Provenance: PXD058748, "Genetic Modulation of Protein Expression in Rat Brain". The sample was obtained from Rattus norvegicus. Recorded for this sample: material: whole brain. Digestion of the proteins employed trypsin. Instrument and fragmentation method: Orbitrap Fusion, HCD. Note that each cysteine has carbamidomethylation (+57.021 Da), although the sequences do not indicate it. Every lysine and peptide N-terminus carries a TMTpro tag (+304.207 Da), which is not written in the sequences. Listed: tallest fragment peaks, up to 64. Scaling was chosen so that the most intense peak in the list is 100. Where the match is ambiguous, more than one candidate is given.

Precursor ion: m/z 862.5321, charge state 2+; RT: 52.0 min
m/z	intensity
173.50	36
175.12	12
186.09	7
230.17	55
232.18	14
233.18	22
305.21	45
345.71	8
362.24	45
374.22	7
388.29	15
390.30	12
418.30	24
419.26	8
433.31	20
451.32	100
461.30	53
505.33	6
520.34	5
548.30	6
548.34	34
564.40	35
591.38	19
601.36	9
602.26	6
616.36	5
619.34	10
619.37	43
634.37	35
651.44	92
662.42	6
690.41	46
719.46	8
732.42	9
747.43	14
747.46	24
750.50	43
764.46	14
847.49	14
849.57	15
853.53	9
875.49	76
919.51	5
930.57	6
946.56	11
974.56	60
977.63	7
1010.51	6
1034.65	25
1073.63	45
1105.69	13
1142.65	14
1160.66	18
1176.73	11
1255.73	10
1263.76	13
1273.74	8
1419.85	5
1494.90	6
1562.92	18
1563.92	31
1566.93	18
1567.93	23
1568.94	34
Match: GVSAAGQVVSLK
Certainty: 0.99
Not ruled out: n/a
PTMs: only the fixed ones; Chemical formula: C64[13C]14H136N16[15N]4O22; Precursor mass error: +0.4 ppm; Share of listed intensity explained: 66%; Protein match: Pseudouridylate synthase 1 homolog (Pus1, Q4KM92); Location: 144-155; Residues whose order the peaks leave open: none
Peak labels: 451.32 (y1); 564.40 (y2); 651.44 (y3); 750.50 (y4); 849.57 (y5); 977.63 (y6); 1034.65 (y7); 1105.69 (y8); 1176.73 (y9); 1263.76 (y10); 362.24 (b1); 461.30 (b2); 548.34 (b3); 619.37 (b4); 690.41 (b5); 747.43 (b6); 875.49 (b7); 974.56 (b8); 1073.63 (b9); 1160.66 (b10); 1273.74 (b11); 601.36 (b4-18); 1142.65 (b10-18); 1255.73 (b11-18); 433.31 (a2); 520.34 (a3); 591.38 (a4); 662.42 (a5); 847.49 (a7); 946.56 (a8); 853.53 (precursor-18(2+)); 186.09 (int(GQ)); 305.21 (cleaved tag)